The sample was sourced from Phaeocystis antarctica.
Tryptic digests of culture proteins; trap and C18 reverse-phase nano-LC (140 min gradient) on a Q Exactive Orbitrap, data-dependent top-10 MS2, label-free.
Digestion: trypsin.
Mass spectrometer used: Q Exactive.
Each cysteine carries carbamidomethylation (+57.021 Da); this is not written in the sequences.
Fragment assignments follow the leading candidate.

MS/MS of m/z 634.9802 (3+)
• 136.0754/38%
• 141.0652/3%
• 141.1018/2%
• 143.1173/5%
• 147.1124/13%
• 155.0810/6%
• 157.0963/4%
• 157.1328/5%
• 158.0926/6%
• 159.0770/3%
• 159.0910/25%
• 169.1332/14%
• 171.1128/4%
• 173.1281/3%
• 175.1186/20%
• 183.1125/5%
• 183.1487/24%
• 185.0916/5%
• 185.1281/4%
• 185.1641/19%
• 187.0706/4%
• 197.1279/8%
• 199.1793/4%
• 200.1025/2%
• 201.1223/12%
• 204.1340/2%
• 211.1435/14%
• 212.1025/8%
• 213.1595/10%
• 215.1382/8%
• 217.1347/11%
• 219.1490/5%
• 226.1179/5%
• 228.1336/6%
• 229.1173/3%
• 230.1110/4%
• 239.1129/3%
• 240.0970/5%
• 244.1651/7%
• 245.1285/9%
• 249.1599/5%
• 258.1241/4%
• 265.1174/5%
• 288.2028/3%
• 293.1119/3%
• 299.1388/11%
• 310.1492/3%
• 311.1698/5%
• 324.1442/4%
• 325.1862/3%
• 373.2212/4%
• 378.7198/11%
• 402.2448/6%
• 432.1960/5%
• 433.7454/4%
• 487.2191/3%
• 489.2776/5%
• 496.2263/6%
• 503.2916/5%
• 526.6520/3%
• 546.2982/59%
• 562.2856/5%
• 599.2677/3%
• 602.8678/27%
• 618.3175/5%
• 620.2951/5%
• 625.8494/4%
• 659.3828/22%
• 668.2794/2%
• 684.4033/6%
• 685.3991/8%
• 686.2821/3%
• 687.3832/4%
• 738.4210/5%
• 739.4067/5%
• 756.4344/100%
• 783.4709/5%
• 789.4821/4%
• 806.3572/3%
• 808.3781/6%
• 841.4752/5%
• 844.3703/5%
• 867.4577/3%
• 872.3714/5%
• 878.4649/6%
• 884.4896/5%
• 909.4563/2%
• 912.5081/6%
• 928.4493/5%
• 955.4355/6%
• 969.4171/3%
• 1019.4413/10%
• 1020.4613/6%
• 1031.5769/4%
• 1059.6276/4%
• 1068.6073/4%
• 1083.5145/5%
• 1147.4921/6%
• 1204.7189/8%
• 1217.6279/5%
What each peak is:
m/z 136.08: imm Y
m/z 141.10: a2
m/z 158.09: y1-NH3
m/z 175.12: y1
m/z 226.12: b3
m/z 288.20: y2
m/z 884.49: b9
Putative IDs:
* APGIYAPTIEGQEQCIR (0.85)
Molecular formula: C82H131N23O27S
Calculated monoisotopic mass: 1901.9305 Da
Error: -6.2 ppm
Backbone bonds with an ion: 4 of 16
Taxon: Phaeocystis antarctica